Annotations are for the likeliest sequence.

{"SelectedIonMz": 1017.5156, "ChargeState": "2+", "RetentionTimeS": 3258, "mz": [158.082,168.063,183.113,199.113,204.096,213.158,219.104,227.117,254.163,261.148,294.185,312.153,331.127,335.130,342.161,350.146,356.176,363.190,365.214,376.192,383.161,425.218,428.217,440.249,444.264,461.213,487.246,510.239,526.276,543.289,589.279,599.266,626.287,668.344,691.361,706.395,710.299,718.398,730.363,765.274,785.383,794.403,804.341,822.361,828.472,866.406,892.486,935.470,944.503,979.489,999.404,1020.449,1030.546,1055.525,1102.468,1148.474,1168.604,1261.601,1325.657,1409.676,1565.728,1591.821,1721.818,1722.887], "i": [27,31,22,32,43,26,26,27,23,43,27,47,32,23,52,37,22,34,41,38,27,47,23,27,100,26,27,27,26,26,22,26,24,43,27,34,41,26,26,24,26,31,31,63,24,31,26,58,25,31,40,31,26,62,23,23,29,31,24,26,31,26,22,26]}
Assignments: 294.19 y2, 365.21 y3, 706.40 y6, 1055.53 y8, 1168.60 y9, 1591.82 y13, 866.41 b8, 979.49 b9, 425.22 b4-H2O, 526.28 b5-H2O, 935.47 b16-H2O++
Interpretation: TPIMTANHIYWNLNAFK
Reliability: 90%
Close rivals: -
Modifications: none; Elemental formula: C95H140N24O24S; Precursor error: -1.3 ppm; Matched intensity: 20%; Neutral mass: 2033.017 Da; Residues the ladder does not order: T1-M4, T5-H8, Y10-W11, N12-N14, F16-K17

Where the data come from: The proteins were cleaved with trypsin. The spectra were recorded on TripleTOF 5600.